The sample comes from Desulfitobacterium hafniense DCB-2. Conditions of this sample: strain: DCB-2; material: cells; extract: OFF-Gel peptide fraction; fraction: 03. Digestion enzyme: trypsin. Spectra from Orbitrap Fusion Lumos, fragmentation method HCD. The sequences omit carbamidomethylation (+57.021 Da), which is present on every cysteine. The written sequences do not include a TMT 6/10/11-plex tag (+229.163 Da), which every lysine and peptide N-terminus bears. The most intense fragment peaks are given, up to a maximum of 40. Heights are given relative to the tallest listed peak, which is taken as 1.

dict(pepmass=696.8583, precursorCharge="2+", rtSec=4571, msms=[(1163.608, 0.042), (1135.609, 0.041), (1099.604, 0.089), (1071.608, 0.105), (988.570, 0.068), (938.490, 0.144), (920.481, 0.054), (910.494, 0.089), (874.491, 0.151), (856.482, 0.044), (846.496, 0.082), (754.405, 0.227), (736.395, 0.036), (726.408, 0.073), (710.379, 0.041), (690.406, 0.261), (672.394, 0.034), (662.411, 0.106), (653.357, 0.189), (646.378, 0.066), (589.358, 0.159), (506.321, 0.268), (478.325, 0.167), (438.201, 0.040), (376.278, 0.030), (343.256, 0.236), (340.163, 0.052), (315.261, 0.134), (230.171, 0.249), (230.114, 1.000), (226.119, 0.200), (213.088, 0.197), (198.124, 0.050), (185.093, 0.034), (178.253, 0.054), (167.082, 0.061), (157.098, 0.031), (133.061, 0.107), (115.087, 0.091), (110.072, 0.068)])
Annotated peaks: 133.061 y1, 157.098 internal PS-CO, 167.082 internal PS-H2O, 185.093 internal PS, 198.124 internal PQ-CO, 213.088 y2-NH3, 226.119 internal PQ, 230.114 y2, 230.171 intact tag, 315.261 a1, 340.163 y3-H2O, 343.256 b1, 438.201 y4-NH3, 478.325 a2, 506.321 b2, 589.358 b3-CH4SO, 653.357 b3, 690.406 b4-CH4SO, 726.408 a4, 736.395 b4-H2O, 754.405 b4, 874.491 b6-CH4SO, 910.494 a6, 920.481 b6-H2O, 938.490 b6, 1099.604 b8-CH4SO, 1135.609 a8, 1163.608 b8
ID: LYM(+15.99)TPSPQPN
Est. probability: 99%
Calculated mass: 1391.6958 Da
Mass error: +4.5 ppm
Intensity explained: 85%
Backbone bonds with an ion: 7 of 9
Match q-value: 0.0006
Protein match: Protease HtpX homolog (htpX, B8G2E4)
Location: 91-100
Organism: Desulfitobacterium hafniense
Residues the ladder does not order: P5-S6, P7-Q8